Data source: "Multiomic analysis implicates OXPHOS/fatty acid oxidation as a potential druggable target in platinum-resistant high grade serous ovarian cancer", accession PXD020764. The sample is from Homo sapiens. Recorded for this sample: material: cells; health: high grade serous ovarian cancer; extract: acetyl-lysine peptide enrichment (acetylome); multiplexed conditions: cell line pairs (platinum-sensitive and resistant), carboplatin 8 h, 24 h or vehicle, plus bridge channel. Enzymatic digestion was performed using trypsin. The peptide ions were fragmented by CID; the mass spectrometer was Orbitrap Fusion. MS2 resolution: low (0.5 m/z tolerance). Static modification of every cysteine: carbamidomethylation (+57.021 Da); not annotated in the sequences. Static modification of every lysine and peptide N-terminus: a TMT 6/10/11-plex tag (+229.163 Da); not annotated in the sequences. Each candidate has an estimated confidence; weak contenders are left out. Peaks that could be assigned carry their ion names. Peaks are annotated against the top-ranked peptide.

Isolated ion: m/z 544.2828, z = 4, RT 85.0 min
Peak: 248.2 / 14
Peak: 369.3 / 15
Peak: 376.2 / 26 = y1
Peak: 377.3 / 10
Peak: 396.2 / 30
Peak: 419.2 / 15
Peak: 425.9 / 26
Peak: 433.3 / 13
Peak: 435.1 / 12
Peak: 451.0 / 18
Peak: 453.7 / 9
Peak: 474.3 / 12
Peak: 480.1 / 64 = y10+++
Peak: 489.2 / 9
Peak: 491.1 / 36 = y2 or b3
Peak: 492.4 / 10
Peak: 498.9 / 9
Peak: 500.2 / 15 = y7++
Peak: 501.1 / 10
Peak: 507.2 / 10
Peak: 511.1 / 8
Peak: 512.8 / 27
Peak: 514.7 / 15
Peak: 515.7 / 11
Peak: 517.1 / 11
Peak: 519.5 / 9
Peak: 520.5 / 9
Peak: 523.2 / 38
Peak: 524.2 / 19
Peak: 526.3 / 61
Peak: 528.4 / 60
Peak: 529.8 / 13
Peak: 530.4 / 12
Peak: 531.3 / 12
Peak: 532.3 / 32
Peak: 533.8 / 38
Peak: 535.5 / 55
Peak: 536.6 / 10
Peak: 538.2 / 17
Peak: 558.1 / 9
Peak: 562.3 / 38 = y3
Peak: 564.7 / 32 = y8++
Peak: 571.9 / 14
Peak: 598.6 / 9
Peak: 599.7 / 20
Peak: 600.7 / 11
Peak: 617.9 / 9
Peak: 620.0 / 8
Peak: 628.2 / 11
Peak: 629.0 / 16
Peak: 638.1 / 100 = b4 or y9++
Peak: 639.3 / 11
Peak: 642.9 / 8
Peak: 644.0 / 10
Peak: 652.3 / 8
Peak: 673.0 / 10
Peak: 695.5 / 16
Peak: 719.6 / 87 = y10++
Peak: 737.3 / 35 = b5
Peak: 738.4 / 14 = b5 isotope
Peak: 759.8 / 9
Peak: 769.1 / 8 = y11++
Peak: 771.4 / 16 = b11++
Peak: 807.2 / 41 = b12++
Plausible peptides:
1. GFGFVYFQNHDAADK: 0.99
PTMs: only the fixed ones
Formula: C96[13C]8H146N22[15N]2O27
Calculated mass: 2173.0998 Da
Explained intensity: 37%
Bond coverage: 7 of 14
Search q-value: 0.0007
Protein: Heterogeneous nuclear ribonucleoprotein A0 (HNRNPA0, Q13151)
Position in protein: 140-154
Species: Homo sapiens
Measured neutral mass: 2173.102 Da
Order taken from the database: G1-F4, Y6-F7, N9-D11, A13-D14